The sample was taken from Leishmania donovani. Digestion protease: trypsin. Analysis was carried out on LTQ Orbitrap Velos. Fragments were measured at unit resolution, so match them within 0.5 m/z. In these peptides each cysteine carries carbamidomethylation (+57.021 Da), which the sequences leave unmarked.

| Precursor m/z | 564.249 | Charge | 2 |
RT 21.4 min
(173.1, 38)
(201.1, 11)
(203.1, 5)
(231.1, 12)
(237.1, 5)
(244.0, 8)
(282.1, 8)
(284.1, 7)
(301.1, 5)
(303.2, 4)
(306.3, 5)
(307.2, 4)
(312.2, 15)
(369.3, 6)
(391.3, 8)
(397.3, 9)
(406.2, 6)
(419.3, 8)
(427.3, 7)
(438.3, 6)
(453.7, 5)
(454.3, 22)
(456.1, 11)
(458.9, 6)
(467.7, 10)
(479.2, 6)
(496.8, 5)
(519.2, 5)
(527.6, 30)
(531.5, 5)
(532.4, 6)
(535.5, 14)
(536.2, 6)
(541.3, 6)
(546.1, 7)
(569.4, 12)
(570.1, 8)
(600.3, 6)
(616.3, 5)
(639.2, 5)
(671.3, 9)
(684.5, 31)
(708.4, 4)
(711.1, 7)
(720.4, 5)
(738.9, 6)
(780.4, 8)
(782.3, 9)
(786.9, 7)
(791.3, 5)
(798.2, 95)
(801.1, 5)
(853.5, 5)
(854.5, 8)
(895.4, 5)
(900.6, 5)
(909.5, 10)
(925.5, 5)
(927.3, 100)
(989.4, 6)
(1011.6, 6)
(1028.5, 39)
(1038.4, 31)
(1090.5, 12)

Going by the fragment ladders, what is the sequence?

The neutral mass of the precursor (m/z 564.249, 2+) is 1126.483 Da.

In the y series, reading runs from the C-terminus and begins at water plus a proton (19.018):
y? 397.3: +378.3 = residues left unassigned
y? 454.3: +57.0 = G
y? 569.4: +115.1 = D
y? 684.5: +115.1 = D
y? 798.2: +113.7 = N
y? 927.3: +129.1 = E
y? 1028.5: +101.2 = T
Remaining mass between the last y ion and MH+: 99.0 = V

These steps get as far as VTENDDG[gap 378.3], leaving the gaps open.

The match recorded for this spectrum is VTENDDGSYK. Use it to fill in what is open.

SYK weighs 378.190, for the gap of 378.3.
The peptide's calculated mass is 1126.478 Da.

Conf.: 99%
Explained peaks: y8 (927.3), y7 (798.2), y9 (1028.5), a2 (173.1), y6 (684.5), y4 (454.3), b3-H2O (312.2), y5 (569.4), b2 (201.1), y8-H2O (909.5), y3 (397.3), y7-H2O (780.4), b4-NH3 (427.3), b5-H2O (541.3)